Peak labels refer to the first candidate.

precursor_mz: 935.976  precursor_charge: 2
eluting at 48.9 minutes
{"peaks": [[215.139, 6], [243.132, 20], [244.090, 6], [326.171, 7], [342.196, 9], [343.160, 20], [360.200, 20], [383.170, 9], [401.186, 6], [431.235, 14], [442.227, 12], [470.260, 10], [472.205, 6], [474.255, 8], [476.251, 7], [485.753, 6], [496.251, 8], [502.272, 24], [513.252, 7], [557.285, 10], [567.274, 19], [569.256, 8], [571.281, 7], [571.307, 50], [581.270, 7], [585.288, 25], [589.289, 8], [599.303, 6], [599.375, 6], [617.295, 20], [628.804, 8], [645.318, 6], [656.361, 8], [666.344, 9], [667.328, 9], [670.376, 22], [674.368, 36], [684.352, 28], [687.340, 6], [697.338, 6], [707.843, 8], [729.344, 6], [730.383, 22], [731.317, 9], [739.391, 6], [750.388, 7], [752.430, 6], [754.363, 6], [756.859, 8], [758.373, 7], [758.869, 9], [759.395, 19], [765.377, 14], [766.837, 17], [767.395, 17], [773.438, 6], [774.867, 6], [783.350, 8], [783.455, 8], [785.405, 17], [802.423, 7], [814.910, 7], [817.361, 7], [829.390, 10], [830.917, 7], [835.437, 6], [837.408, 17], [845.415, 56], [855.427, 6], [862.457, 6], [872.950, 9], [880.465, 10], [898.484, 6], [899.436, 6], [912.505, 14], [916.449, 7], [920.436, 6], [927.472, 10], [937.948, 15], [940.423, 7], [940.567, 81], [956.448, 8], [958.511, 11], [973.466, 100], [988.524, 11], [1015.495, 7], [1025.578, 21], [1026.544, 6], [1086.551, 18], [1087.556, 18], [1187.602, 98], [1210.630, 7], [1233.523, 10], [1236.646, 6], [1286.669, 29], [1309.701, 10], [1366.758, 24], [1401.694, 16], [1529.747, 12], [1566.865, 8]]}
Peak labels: {"360.200": "y3", "431.235": "y4", "502.272": "y5", "617.295": "y6", "730.383": "y7", "845.415": "y8", "973.466": "y9", "1086.551": "y10", "1187.602": "y11", "1286.669": "y12", "1401.694": "y13", "1529.747": "y14", "765.377": "y14(2+)", "814.910": "y15(2+)", "243.132": "b2", "342.196": "b3", "470.260": "b4", "585.288": "b5", "684.352": "b6", "785.405": "b7", "898.484": "b8", "1026.544": "b9", "956.448": "y9-NH3", "756.859": "y14-NH3(2+)", "862.457": "y16-H2O(2+)", "567.274": "b5-H2O", "666.344": "b6-H2O", "667.328": "b6-NH3", "767.395": "b7-H2O", "880.465": "b8-H2O", "1236.646": "b11-H2O", "215.139": "a2", "656.361": "a6", "927.472": "precursor-NH3(2+)", "244.090": "int. QD", "343.160": "int. VQD", "442.227": "int. VQDV", "472.205": "int. QDLD", "1087.556": "y10+i"}
First choice: EIVQDVTLQDLDAANAR, very high
PTMs: none; Molecular formula: C78H131N23O30; Theoretical neutral mass: 1869.9432 Da; Backbone bonds with an ion: 13 of 16; Measured neutral mass: 1869.937 Da; Residues whose order the peaks leave open: E1-I2, N15-R17

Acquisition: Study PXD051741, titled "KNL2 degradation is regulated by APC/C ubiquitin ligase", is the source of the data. Species: Arabidopsis thaliana. Experimental condition: extract: IgG bead affinity purification, in-gel tryptic digest. The digest was prepared with trypsin. MS used: maXis.